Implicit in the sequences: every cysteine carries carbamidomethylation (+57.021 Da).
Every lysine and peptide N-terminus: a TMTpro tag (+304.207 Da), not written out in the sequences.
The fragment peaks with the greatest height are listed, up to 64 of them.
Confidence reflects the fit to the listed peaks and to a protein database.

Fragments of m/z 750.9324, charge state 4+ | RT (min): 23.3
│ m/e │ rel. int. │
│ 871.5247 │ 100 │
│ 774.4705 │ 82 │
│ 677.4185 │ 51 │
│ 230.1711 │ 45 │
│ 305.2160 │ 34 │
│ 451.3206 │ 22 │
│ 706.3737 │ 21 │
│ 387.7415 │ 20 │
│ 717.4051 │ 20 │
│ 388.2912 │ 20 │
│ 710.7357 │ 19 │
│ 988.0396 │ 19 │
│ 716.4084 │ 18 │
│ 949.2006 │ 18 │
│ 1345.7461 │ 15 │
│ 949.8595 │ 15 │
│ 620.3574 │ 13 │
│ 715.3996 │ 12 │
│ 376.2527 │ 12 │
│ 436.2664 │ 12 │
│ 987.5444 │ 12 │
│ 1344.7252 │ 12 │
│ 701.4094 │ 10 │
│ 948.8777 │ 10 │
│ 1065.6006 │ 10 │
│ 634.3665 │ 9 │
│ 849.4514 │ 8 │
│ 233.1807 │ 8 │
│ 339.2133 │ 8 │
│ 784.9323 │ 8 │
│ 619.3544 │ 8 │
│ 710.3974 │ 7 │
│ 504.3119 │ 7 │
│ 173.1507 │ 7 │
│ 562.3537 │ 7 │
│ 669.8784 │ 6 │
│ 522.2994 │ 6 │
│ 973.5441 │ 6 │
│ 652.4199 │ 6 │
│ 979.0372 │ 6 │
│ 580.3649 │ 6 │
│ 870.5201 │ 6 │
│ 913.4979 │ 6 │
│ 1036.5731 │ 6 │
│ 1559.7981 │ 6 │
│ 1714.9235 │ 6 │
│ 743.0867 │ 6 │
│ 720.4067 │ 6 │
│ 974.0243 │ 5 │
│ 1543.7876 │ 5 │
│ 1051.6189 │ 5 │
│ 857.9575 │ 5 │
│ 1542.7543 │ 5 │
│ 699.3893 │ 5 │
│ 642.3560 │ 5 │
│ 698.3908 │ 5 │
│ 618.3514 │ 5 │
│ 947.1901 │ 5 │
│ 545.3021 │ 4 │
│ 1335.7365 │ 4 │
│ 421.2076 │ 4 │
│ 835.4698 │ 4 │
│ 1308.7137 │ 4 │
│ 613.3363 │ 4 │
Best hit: AQSDKEATEEKPPPEK
How sure: 0.99
Mods: only the fixed ones; Formula: C107[13C]28H222N24[15N]8O42; Precursor error: +2.8 ppm; Backbone bonds with an ion: 13 of 15; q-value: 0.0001; Residues the ladder does not order: S3-D4, K5-E6
Peaks accounted for: y5 = 871.52, y4 = 774.47, y3 = 677.42, whole tag = 305.22, y1 = 451.32, b4 = 706.37, y4++ = 387.74, b11+++ = 710.74, b1 = 376.25, y5++ = 436.27, b11++ = 1065.60, b6++ = 634.37, b10++ = 849.45, y3++ = 339.21, b9++ = 784.93, b2 = 504.31, y2-H2O = 562.35, b7++ = 669.88, y6++ = 652.42, y2 = 580.36, b12+++ = 743.09, b8++ = 720.41, int. PPPE = 421.21

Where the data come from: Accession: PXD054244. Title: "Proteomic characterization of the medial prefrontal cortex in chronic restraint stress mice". The sample comes from Mus musculus. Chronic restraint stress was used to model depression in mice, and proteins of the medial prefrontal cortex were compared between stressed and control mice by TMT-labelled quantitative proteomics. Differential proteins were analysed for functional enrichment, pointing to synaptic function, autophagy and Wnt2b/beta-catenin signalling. Recorded for this sample: material: medial prefrontal cortex. Digestion enzyme: trypsin. What were the spectra measured on? Orbitrap Fusion Lumos.